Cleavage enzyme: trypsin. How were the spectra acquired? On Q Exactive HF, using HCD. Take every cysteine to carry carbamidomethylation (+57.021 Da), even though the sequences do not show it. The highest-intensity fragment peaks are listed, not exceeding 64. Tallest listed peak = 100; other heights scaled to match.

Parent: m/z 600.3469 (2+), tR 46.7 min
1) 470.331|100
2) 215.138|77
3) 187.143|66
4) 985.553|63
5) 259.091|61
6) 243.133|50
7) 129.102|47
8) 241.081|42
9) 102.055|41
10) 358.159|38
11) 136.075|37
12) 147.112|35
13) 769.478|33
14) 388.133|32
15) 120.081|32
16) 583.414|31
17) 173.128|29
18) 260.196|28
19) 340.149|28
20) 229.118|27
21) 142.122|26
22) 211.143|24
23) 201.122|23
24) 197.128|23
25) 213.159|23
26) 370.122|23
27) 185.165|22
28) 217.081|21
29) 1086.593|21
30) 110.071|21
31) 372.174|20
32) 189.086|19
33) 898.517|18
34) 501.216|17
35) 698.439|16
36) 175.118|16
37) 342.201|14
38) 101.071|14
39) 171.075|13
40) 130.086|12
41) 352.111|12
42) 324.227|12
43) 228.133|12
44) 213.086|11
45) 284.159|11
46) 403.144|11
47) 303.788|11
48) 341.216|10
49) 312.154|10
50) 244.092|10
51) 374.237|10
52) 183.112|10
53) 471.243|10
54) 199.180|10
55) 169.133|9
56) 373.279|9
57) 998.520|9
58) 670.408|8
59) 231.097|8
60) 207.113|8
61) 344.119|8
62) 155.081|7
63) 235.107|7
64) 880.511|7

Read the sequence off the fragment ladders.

Neutral mass 1198.679 Da (precursor m/z 600.3469, 2+).

y series | from C-terminus | start H2O + H+ (19.018):
y1 147.112: +128.094 = K
y2 260.196: +113.084 = L/I
y3 373.279: +113.083 = L/I
y4 470.331: +97.052 = P
y5 583.414: +113.083 = L/I
y6 698.439: +115.025 = D
y7 769.478: +71.039 = A
y8 898.517: +129.039 = E
y9 985.553: +87.036 = S
y10 1086.593: +101.040 = T
Delta (MH+ - last y): 113.09 = L/I

Match = ITSEADLPLIK, mass (calc.) = 1198.681 Da. These steps cannot tell L from I.

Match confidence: almost certain
Ions assigned:
147.112 → y1
260.196 → y2
373.279 → y3
470.331 → y4
583.414 → y5
698.439 → y6
769.478 → y7
898.517 → y8
985.553 → y9
1086.593 → y10
215.138 → b2
129.102 → y1-H2O
130.086 → y1-NH3
880.511 → y8-H2O
197.128 → b2-H2O
284.159 → b3-H2O
187.143 → a2
324.227 → int LPL
403.144 → int SEAD
102.055 → Imm-E